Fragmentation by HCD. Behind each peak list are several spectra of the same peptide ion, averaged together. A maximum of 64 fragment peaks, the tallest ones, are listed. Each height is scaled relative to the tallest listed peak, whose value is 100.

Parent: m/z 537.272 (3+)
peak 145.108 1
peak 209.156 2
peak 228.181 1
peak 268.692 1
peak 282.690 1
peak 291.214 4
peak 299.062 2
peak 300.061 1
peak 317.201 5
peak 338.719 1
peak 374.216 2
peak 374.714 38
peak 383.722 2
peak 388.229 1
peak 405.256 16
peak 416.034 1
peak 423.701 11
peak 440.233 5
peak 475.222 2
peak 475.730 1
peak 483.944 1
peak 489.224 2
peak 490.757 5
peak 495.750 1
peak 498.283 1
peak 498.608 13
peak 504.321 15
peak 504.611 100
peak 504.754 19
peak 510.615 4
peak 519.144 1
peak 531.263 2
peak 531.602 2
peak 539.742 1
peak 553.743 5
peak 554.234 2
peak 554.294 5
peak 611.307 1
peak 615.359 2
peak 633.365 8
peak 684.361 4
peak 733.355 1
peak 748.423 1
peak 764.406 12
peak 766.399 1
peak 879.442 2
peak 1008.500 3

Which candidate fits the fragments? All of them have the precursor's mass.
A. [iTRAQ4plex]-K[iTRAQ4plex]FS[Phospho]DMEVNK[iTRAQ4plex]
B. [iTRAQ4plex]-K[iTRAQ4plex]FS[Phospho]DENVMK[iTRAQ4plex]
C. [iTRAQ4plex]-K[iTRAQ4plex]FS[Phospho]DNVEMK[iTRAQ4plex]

A
Matching b and y ions: 11 for A, 7 for B and 7 for C.

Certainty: 0.99
Peak identities:
145.108,tag ion
209.156,b1^2+
282.690,b2^2+
291.214,y1
317.201,b3-H3PO4^2+
374.714,b4-H3PO4^2+
388.229,y2-NH3
405.256,y2
423.701,b4^2+
489.224,b5^2+
504.321,y3
504.611,prec-H3PO4^3+
504.754,b6-H3PO4^2+
531.263,prec-H2O^3+
531.602,prec-NH3^3+
553.743,b6^2+
554.294,b7-H3PO4^2+
611.307,b8-H3PO4^2+
615.359,y4-H2O
633.365,y4
748.423,b4-H3PO4
764.406,y5
879.442,y6
1008.500,b6-H3PO4